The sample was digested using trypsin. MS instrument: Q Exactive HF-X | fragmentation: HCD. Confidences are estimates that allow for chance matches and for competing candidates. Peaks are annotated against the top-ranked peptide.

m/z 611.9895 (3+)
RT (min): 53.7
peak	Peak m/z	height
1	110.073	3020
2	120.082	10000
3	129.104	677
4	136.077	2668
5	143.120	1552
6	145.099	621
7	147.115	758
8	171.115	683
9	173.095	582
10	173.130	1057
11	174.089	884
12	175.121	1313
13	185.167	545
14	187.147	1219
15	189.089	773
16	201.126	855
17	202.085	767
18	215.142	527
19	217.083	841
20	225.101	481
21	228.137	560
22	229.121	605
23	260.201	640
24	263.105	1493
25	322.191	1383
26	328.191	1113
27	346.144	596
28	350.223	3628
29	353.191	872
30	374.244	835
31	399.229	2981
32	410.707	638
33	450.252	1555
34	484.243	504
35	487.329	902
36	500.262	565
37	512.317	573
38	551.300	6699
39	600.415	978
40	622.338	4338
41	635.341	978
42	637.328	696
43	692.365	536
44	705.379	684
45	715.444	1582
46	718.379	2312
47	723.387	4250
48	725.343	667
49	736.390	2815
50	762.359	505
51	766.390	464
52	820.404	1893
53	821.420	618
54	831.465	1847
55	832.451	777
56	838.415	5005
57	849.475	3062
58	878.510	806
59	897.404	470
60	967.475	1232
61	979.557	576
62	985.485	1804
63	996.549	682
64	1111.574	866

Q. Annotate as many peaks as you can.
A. imm. H = 110.073; imm. F = 120.082; int. TA-CO = 145.099; int. TA = 173.095; y(1)+ = 175.121; a(2)+ = 185.167; int. TL-CO = 187.147; int. DT-CO = 189.089; int. TL = 215.142; int. DT = 217.083; int. FD = 263.105; y(2)+ = 322.191; b(3)+ = 350.223; y(6)-H2O++ = 353.191; y(7)-H2O++ = 410.707; y(3)+ = 450.252; y(8)-H2O++ = 484.243; int. PGMTL = 500.262; y(4)+ = 551.300; y(5)+ = 622.338; b(6)+ = 635.341; y(6)-H2O+ = 705.379; b(7)-H2O+ = 718.379; y(6)+ = 723.387; b(7)+ = 736.390; y(7)-H2O+ = 820.404; b(15)-H2O++ = 821.420; b(8)-H2O+ = 831.465; y(7)+ = 838.415; b(8)+ = 849.475; y(8)-H2O+ = 967.475; y(8)+ = 985.485; b(9)+ = 996.549; b(10)+ = 1111.574

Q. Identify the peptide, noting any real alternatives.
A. IVHPGMTLFDTATQFR, 99%
Another precursor seems to contribute: NSLSHNLSTYDLLNIK [z=3] - y(1)+ = 147.115; b(2)+ = 202.085; y(2)+ = 260.201; y(3)+ = 374.244; y(4)+ = 487.329; y(5)+ = 600.415; y(6)+ = 715.444; b(7)+ = 766.390; y(7)+ = 878.510; y(8)+ = 979.557